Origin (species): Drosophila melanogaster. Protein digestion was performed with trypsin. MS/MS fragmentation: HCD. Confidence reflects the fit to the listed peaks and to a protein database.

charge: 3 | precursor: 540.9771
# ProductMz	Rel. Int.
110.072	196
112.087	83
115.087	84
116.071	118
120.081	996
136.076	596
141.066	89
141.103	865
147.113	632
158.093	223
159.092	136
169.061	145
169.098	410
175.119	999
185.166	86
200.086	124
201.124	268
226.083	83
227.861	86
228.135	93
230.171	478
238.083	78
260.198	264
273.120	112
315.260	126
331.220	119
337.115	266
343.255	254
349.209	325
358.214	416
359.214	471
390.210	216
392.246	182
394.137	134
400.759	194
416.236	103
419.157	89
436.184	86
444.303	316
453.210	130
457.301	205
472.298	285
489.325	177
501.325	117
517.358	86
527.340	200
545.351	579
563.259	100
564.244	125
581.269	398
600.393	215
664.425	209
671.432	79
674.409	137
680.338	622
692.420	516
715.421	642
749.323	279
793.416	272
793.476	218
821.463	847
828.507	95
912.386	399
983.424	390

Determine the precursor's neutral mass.
1619.909 Da, i.e. (m/z − 1.00728) × 3.

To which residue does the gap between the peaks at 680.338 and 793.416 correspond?
The separation is 113.078, consistent with leucine or isoleucine (L/I) at residue mass 113.084.

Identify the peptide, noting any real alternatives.
EIK(+229.16)DILVQYDR
ID confidence: 99%
Competing matches: none

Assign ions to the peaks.
| m/z | ion |
|---|---|
| 112.087 | imm R-NH3 |
| 136.076 | imm Y |
| 158.093 | y1-NH3+ |
| 175.119 | y1+ |
| 230.171 | whole tag |
| 273.120 | y2-NH3+ |
| 349.209 | b4-H2O++ |
| 358.214 | b4++ |
| 436.184 | y3-NH3+ |
| 453.210 | y3+ |
| 563.259 | y4-H2O+ |
| 564.244 | y4-NH3+ |
| 581.269 | y4+ |
| 600.393 | b3+ |
| 680.338 | y5+ |
| 715.421 | b4+ |
| 793.416 | y6+ |
| 828.507 | b5+ |

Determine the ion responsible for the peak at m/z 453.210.
m/z 453.210 = y3+; the last 3 residues (YDR), charge 1+.

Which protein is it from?
Small ribosomal subunit protein uS9 (RpS16, Q9W237), residues 109 to 119.

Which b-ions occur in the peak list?
b3, b4 and b5.

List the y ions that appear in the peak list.
y1, y3, y4, y5 and y6.